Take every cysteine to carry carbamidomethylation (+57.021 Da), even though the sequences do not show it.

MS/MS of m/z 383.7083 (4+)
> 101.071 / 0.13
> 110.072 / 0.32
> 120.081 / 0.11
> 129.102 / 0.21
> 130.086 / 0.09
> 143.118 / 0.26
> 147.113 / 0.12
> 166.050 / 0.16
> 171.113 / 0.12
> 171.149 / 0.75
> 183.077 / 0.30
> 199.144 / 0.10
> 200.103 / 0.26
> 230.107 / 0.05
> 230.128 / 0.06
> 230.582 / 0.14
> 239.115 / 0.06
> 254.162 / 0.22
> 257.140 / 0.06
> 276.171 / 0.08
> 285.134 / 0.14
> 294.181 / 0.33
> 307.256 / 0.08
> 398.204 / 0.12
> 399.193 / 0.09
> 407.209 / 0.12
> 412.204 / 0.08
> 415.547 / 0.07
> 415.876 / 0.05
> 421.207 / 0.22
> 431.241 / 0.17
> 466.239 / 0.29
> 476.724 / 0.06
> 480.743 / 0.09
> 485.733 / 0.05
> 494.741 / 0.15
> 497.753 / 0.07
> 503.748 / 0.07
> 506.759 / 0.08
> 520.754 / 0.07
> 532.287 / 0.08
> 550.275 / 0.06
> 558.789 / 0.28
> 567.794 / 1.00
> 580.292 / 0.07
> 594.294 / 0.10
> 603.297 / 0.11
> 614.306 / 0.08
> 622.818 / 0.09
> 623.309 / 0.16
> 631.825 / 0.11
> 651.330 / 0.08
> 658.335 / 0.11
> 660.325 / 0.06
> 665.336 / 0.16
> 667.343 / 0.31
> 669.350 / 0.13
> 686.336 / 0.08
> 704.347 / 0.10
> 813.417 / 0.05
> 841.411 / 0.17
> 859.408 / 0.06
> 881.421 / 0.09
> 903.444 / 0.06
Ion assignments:
147.113 → y1 +K
294.181 → y2 +F
431.241 → y3 +H
532.287 → y4 +T
669.350 → y5 +H
881.421 → y7 +PD
567.794 → y9++ +PR
631.825 → y10++ +Q
667.343 → y11++ +A
199.144 → b2 +VV
129.102 → y1-H2O
130.086 → y1-NH3
276.171 → y2-H2O
651.330 → y5-H2O
558.789 → y9-H2O++
622.818 → y10-H2O++
623.309 → y10-NH3++
658.335 → y11-H2O++
171.149 → a2
143.118 → internal VA-CO
171.113 → internal VA
200.103 → internal AQ
239.115 → internal HT
254.162 → internal PR
257.140 → internal HF-CO
285.134 → internal HF
466.239 → internal PRPD
603.297 → internal PRPDH
704.347 → internal PRPDHT
101.071 → immonium Q
110.072 → immonium H
120.081 → immonium F
First choice: VVAQPRPDHTHFK
ID confidence: confident, 99%
Modified residues: none
Molecular formula: C69H106N22O18
Explained intensity: 67%
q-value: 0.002
Observed mass: 1530.804 Da

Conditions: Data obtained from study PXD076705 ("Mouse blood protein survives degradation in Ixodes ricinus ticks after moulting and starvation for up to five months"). The material is from Ixodes ricinus. Sample conditions: material: whole tick protein extract (pooled ticks). Digestion was done with trypsin. Fragmentation was carried out by HCD, with Q Exactive HF as the instrument.